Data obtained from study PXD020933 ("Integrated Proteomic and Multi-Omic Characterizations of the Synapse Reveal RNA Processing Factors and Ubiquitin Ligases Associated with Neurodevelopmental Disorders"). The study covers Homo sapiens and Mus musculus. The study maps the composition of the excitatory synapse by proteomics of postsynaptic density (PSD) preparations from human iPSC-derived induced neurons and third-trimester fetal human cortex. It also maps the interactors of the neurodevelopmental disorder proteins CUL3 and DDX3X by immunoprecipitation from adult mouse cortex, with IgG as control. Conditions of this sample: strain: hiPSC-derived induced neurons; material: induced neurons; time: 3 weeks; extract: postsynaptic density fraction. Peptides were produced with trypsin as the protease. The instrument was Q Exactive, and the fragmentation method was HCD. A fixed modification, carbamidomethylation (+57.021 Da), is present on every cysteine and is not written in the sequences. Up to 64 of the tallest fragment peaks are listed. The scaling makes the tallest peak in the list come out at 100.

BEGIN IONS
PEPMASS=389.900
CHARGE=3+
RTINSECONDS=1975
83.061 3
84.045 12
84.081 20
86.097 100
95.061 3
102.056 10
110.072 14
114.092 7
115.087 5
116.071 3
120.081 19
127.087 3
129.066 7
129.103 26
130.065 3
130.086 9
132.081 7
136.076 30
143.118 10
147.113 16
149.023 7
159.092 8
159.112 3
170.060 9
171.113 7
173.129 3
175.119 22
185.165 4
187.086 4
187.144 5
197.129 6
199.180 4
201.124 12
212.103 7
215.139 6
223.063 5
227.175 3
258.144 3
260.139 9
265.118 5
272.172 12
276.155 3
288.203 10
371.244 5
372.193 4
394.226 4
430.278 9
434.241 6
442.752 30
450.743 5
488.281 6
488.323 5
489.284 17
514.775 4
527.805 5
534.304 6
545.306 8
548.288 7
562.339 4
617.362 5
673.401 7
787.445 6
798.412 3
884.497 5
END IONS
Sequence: LGLPNKDGVVR
Conf.: confident, 99%
Competing matches: none in contention
Modifications: none
Formula: C51H90N16O15
Monoisotopic mass: 1166.6772 Da
Share of listed intensity explained: 40%
Bonds covered: 8 of 10
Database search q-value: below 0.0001
Precursor neutral mass: 1166.678 Da
Order taken from the database: G8-V10
Ions assigned: y1 (175.119) | y4 (430.278) | y5 (545.306) | y6 (673.401) | y7 (787.445) | y7++ (394.226) | y8 (884.497) | y8++ (442.752) | y10++ (527.805) | b2 (171.113) | y8-NH3++ (434.241) | b10-H2O++ (488.281) | a2 (143.118) | imm(K-NH3) (84.081) | imm(L/I) (86.097)